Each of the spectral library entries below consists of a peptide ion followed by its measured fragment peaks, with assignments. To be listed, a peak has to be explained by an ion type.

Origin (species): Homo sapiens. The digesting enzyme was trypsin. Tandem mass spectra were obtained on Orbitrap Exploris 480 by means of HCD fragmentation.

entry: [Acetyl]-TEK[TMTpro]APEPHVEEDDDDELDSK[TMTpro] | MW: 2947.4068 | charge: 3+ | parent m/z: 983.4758
#ProductMz, I, annotation
110.071, 0.119, Imm-H
207.124, 0.341, int. PH-28
227.102, 0.127, int. PE
235.119, 0.344, int. PH
305.214, 0.185, intact tag
334.187, 0.081, int. PHV
353.208, 0.144, b3^2
451.319, 0.181, y1
461.215, 0.064, int. PEPH
463.229, 0.063, int. EPHV
538.351, 0.440, y2
618.830, 0.606, b8^2
653.378, 0.255, y3
668.363, 0.091, b9^2
677.415, 0.059, a3
705.409, 0.405, b3
730.443, 0.067, int. EK[TMTpro]AP
732.885, 0.153, b10^2
748.453, 0.135, y4-18
766.462, 0.155, y4
776.446, 0.830, b4
854.922, 0.063, b12^2
895.504, 0.173, y5
912.435, 0.068, b13^2
964.935, 0.059, y14-18^2
969.950, 0.057, b14^2
970.444, 0.074, b14^2 isotope
973.940, 0.194, y14^2
974.546, 0.148, a6
977.806, 0.094, prec-17^3
1002.541, 1.000, b6
1010.530, 0.197, y6
1027.458, 0.080, b15^2
1091.980, 0.073, b16^2
1125.558, 0.145, y7
1240.583, 0.088, y8
1355.619, 0.103, y9
1484.652, 0.090, y10
1595.689, 0.057, y11-18
1613.696, 0.178, y11
1712.764, 0.083, y12
$$$$
Estimated confidence: 0.99

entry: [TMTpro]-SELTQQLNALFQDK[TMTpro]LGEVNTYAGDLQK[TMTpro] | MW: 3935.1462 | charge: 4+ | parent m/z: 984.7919
#ProductMz, I, annotation
120.081, 0.747, Imm-F
136.075, 0.280, Imm-Y
212.103, 0.094, int. TQ-18
216.098, 0.099, int. NT
230.113, 0.075, int. TQ
305.214, 0.325, intact tag
451.319, 1.000, y1
521.288, 0.131, b2
562.350, 0.101, y2-17
579.377, 0.402, y2
634.372, 0.306, b3
692.462, 0.195, y3
735.421, 0.249, b4
807.488, 0.078, y4
863.475, 0.215, b5
864.514, 0.301, y5
935.548, 0.265, y6
991.536, 0.230, b6
1098.611, 0.084, y7
1104.626, 0.142, b7
1113.123, 0.094, b14^2
1169.665, 0.101, b15^2
1262.689, 0.115, b17^2
1289.699, 0.093, b9
1402.780, 0.086, b10
$$$$
Estimated confidence: 0.99